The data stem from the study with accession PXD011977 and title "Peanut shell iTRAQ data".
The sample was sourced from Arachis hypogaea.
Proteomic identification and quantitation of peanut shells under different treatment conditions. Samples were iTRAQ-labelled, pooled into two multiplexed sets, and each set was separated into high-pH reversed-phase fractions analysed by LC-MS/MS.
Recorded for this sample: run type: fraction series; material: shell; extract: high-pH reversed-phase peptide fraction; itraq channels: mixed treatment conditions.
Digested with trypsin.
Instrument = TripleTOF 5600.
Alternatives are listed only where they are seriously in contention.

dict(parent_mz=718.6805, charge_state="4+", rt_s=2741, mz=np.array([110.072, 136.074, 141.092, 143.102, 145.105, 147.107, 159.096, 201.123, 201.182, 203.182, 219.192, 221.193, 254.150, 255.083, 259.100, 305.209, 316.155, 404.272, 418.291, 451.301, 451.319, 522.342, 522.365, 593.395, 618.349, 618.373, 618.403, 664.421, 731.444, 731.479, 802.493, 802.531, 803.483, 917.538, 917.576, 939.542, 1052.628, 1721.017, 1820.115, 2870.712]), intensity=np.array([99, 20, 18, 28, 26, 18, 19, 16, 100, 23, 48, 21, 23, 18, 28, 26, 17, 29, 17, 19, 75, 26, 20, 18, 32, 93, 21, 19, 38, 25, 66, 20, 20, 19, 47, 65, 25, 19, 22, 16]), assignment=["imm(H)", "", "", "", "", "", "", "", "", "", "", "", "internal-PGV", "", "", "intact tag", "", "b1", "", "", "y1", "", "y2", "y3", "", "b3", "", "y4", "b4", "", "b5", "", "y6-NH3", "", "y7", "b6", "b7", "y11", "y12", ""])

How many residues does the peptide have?
19 residues long.

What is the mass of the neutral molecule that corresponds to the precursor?
Neutral mass: 2870.693 Da; formula: (m/z − 1.00728) × 4.

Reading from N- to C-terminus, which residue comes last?
Lysine [K].

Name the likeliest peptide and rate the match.
(itraq8)-VVDLAHLVANK(itraq8)WPGVAAAK(itraq8)
Confidence in the match: 99%
Close rivals: none